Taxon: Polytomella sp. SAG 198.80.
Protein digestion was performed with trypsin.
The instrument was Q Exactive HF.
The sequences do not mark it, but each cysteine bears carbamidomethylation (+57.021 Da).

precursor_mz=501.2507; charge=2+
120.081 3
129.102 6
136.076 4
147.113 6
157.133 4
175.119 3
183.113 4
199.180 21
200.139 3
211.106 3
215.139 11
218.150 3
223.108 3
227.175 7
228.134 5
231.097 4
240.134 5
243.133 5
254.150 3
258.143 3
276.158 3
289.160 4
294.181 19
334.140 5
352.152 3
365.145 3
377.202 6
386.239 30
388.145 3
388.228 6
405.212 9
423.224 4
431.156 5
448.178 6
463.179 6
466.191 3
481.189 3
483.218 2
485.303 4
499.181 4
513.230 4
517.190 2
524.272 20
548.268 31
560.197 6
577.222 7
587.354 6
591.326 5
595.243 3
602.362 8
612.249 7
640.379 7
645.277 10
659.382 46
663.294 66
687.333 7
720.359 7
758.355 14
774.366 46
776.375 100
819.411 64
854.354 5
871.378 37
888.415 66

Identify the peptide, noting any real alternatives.
INSYTEFK (prob. 0.99)

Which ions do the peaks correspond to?
* 888.415 = y7+
* 774.366 = y6+
* 871.378 = y7-NH3+
* 524.272 = y4+
* 294.181 = y2+
* 405.212 = y3-H2O+
* 687.333 = y5+
* 147.113 = y1+
* 129.102 = y1-H2O+
* 334.140 = internal SYT-H2O
* 228.134 = b2+
* 423.224 = y3+
* 136.076 = immonium Y
* 120.081 = immonium F
* 200.139 = a2+
* 365.145 = internal NSY
* 466.191 = internal NSYT
* 481.189 = internal SYTE
* 352.152 = internal SYT
* 211.106 = b2-NH3+

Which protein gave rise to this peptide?
1,4-alpha-glucan branching enzyme (PPAR00522_LOCUS14959, A0A7S0YKA0, Polytomella parva), residues 382 to 389.